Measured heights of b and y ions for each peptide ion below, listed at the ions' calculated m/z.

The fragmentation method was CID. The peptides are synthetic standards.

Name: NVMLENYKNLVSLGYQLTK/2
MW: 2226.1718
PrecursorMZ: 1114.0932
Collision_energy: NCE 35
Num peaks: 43
345.159 6 b3
361.245 4 y3
458.243 5 b4
489.303 7 y4
587.286 5 b5
610.311 1 b10(2+)
618.353 1 y11(2+)
652.366 8 y5
701.329 5 b6
703.361 1 b12(2+)
709.388 45 y6
759.903 1 b13(2+)
788.414 2 b14(2+)
820.954 6 y14(2+)
822.472 18 y7
864.392 22 b7
869.945 2 b15(2+)
885.475 7 y15(2+)
909.504 100 y8
933.975 3 b16(2+)
942.017 17 y16(2+)
990.517 7 b17(2+)
992.487 6 b8
1007.538 38 y17(2+)
1008.572 41 y9
1041.040 3 b18(2+)
1057.072 3 y18(2+)
1106.530 5 b9
1121.656 8 y10
1219.614 18 b10
1235.699 47 y11
1318.682 40 b11
1363.794 30 y12
1405.714 8 b12
1518.798 22 b13
1526.858 19 y13
1575.820 3 b14
1640.901 17 y14
1738.883 6 b15
1769.943 9 y15
1866.942 5 b16
1883.027 3 y16
1980.026 3 b17

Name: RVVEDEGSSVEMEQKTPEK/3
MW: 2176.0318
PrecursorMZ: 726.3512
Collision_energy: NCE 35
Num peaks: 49
237.632 2 y4(2+)
256.177 4 b2
276.155 9 y2
300.161 2 b5(2+)
301.679 1 y5(2+)
355.245 22 b3
364.682 6 b6(2+)
365.708 4 y6(2+)
373.208 74 y3
393.193 6 b7(2+)
430.230 13 y7(2+)
474.256 72 y4
480.225 7 b9(2+)
484.288 25 b4
495.750 24 y8(2+)
560.271 14 y9(2+)
594.281 17 b11(2+)
599.315 63 b5
602.351 39 y5
609.805 12 y10(2+)
653.321 18 y11(2+)
659.801 10 b12(2+)
696.837 19 y12(2+)
728.357 2 b6
730.409 5 y6
785.379 27 b7
788.351 13 b14(2+)
789.869 33 y14(2+)
847.383 26 y15(2+)
852.399 15 b15(2+)
859.452 44 y7
872.411 55 b8
902.923 100 b16(2+)
911.904 8 y16(2+)
951.449 23 b17(2+)
959.443 52 b9
961.438 16 y17(2+)
990.492 56 y8
1015.970 51 b18(2+)
1058.511 49 b10
1119.535 51 y9
1187.554 56 b11
1218.604 9 y10
1305.635 8 y11
1318.594 12 b12
1392.667 1 y12
1447.637 14 b13
1449.689 6 y13
1575.696 18 b14

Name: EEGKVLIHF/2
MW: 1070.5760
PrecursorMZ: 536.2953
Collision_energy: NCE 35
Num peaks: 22
166.086 4 y1
222.608 1 b4(2+)
259.092 6 b2
265.160 1 y4(2+)
272.142 1 b5(2+)
303.145 59 y2
316.114 1 b3
328.684 1 b6(2+)
378.742 2 y6(2+)
385.226 1 b7(2+)
416.229 18 y3
453.756 100 b8(2+)
471.774 12 y8(2+)
529.313 20 y4
543.277 3 b5
628.382 44 y5
656.361 5 b6
756.477 2 y6
769.445 17 b7
813.498 30 y7
906.504 6 b8
942.541 1 y8

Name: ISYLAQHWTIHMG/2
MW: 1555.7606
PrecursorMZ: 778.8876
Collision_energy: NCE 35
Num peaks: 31
344.139 16 y3
364.187 5 b3
407.216 1 b7(2+)
441.208 1 y7(2+)
457.223 5 y4
477.271 2 b4
500.256 1 b8(2+)
505.237 1 y8(2+)
540.756 3 y9(2+)
548.308 2 b5
550.780 1 b9(2+)
558.270 13 y5
597.298 7 y10(2+)
607.322 1 b10(2+)
675.851 100 b11(2+)
676.366 100 b6
678.830 18 y11(2+)
722.346 11 y12(2+)
741.372 36 b12(2+)
744.350 17 y6
813.425 12 b7
881.409 24 y7
999.505 19 b8
1009.467 10 y8
1080.504 22 y9
1100.552 15 b9
1193.588 5 y10
1213.636 42 b10
1350.695 4 b11
1356.652 2 y11
1443.684 1 y12

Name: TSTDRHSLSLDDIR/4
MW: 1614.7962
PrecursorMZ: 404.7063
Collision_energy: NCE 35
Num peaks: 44
144.605 1 y2(2+)
175.119 30 y1
189.087 4 b2
202.119 11 y3(2+)
233.445 2 b6(3+)
259.632 26 y4(2+)
262.456 1 b7(3+)
281.135 1 b5(2+)
288.203 100 y2
290.135 3 b3
300.151 7 b8(3+)
316.174 8 y5(2+)
329.161 14 b9(3+)
349.664 3 b6(2+)
352.521 2 y9(3+)
359.690 5 y6(2+)
366.856 9 b10(3+)
393.180 19 b7(2+)
403.230 1 y3
404.555 1 y10(3+)
405.162 1 b4
405.198 1 b11(3+)
416.232 1 y7(2+)
442.897 1 y11(3+)
443.541 55 b12(3+)
449.723 10 b8(2+)
476.579 2 y12(3+)
481.235 3 b13(3+)
493.239 67 b9(2+)
505.590 4 y13(3+)
518.257 47 y4
528.278 1 y9(2+)
549.781 70 b10(2+)
606.328 1 y10(2+)
607.294 24 b11(2+)
631.341 2 y5
664.807 14 b12(2+)
698.322 1 b6
718.373 1 y6
721.350 1 b13(2+)
757.882 1 y13(2+)
785.354 1 b7
831.457 1 y7
898.438 1 b8

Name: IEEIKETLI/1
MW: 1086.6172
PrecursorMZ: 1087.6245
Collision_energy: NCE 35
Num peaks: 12
346.234 1 y3
372.177 6 b3
475.276 1 y4
485.261 7 b4
603.371 8 y5
613.356 5 b5
716.455 5 y6
742.398 19 b6
843.446 25 b7
845.498 5 y7
956.530 100 b8
974.540 4 y8

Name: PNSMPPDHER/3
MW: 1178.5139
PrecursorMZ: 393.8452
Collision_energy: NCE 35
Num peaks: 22
175.119 6 y1
212.103 11 b2
221.114 11 y3(2+)
278.627 1 y4(2+)
299.135 4 b3
304.162 6 y2
327.154 5 y5(2+)
375.680 100 y6(2+)
430.175 9 b4
438.687 3 b8(2+)
441.200 16 y7(2+)
441.220 16 y3
484.716 24 y8(2+)
503.208 5 b9(2+)
527.228 8 b5
541.738 16 y9(2+)
556.247 6 y4
624.281 1 b6
653.300 10 y5
739.308 2 b7
750.353 16 y6
881.393 1 y7

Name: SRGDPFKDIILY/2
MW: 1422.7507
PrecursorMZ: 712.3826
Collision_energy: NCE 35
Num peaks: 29
244.140 4 b2
295.165 12 y2
301.162 1 b3
330.659 1 b6(2+)
394.706 4 b7(2+)
408.249 2 y3
416.189 100 b4
452.220 22 b8(2+)
456.265 1 y7(2+)
508.762 50 b9(2+)
513.242 4 b5
521.333 2 y4
562.305 1 y9(2+)
565.304 94 b10(2+)
590.816 1 y10(2+)
621.846 97 b11(2+)
636.360 1 y5
660.310 32 b6
764.455 3 y6
788.405 29 b7
903.432 22 b8
911.524 1 y7
1008.576 40 y8
1016.516 25 b9
1123.603 1 y9
1129.600 28 b10
1180.625 1 y10
1242.684 1 b11
1336.726 1 y11

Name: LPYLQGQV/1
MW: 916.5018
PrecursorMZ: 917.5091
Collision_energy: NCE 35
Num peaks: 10
303.166 1 y3
374.207 17 b3
431.225 10 y4
487.292 10 b4
544.309 15 y5
615.350 43 b5
672.372 19 b6
707.372 27 y6
800.430 100 b7
804.425 36 y7

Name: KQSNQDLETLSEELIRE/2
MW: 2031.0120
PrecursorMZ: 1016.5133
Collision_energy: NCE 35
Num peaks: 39
304.162 4 y2
344.193 2 b3
417.246 8 y3
458.236 5 b4
472.228 2 b8(2+)
530.330 22 y4
545.293 3 y9(2+)
579.293 2 b10(2+)
586.294 6 b5
659.372 32 y5
666.356 7 y11(2+)
687.331 5 b12(2+)
701.321 44 b6
788.415 27 y6
808.394 2 b14(2+)
814.405 17 b7
844.921 4 y14(2+)
875.447 93 y7
888.437 3 y15(2+)
942.987 88 b16(2+)
943.448 79 b8
952.466 53 y16(2+)
988.531 52 y8
1044.496 6 b9
1089.579 92 y9
1157.580 28 b10
1218.621 55 y10
1244.612 7 b11
1331.705 100 y11
1373.654 10 b12
1446.732 37 y12
1502.697 10 b13
1574.791 8 y13
1615.781 4 b14
1688.834 13 y14
1728.865 7 b15
1775.866 45 y15
1884.966 1 b16
1903.924 4 y16

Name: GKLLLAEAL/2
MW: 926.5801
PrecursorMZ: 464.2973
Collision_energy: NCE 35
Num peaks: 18
132.102 4 y1
186.124 9 b2
203.139 30 y2
263.192 1 b5(2+)
299.208 5 b3
332.182 43 y3
363.231 1 b7(2+)
398.750 14 b8(2+)
403.219 70 y4
412.292 68 b4
435.787 1 y8(2+)
516.303 64 y5
525.376 100 b5
596.413 86 b6
629.387 7 y6
725.456 43 b7
742.471 13 y7
796.493 49 b8

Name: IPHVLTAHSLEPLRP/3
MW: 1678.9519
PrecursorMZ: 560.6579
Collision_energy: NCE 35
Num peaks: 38
193.132 1 y3(2+)
211.144 7 b2
272.172 2 y2
306.179 1 y5(2+)
331.205 5 b6(2+)
348.203 10 b3
362.721 1 y6(2+)
385.256 3 y3
406.237 4 y7(2+)
435.253 33 b8(2+)
447.271 18 b4
474.767 28 y8(2+)
478.769 44 b9(2+)
482.309 96 y4
510.285 14 y9(2+)
535.311 44 b10(2+)
560.355 1 b5
560.809 1 y10(2+)
599.833 61 b11(2+)
611.351 43 y5
617.351 57 y11(2+)
648.359 3 b12(2+)
661.403 3 b6
666.885 45 y12(2+)
704.901 16 b13(2+)
724.435 27 y6
732.440 12 b7
735.415 100 y13(2+)
782.952 74 b14(2+)
783.941 52 y14(2+)
811.467 44 y7
869.499 4 b8
948.526 3 y8
956.531 1 b9
1019.563 1 y9
1120.611 1 y10
1198.658 1 b11
1233.695 1 y11